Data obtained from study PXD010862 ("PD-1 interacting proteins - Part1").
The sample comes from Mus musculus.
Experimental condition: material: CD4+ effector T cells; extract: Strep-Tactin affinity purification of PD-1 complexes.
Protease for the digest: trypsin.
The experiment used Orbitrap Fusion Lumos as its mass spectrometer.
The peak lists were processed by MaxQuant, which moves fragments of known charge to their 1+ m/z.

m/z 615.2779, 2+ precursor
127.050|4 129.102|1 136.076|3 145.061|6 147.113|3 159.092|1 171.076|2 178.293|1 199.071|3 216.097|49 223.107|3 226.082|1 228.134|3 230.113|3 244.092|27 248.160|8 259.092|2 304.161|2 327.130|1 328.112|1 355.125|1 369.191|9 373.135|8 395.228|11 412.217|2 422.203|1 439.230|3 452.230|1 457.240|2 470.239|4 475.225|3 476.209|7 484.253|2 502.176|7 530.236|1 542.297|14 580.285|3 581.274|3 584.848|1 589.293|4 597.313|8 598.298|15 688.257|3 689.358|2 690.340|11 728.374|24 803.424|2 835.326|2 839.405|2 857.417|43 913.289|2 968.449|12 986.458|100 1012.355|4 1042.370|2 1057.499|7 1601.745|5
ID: (cam)-DAEEWFFTK (fair); or D(cam)AEEWFFTK (speculative)
Positional isomers that this scan does not fully resolve.
Labelled peaks (best match):
- y1-H2O+, 129.102
- a1+, 145.061
- y1+, 147.113
- imm(W), 159.092
- a2+, 216.097
- b2-H2O+, 226.082
- b2+, 244.092
- y2+, 248.160
- internal-EE, 259.092
- b3-H2O+, 355.125
- b3+, 373.135
- y3+, 395.228
- b4+, 502.176
- y4+, 542.297
- b5+, 688.257
- y5+, 728.374
- b6+, 835.326
- y6-H2O+, 839.405
- y6+, 857.417
- y7-H2O+, 968.449
- y7+, 986.458
- y8+, 1057.499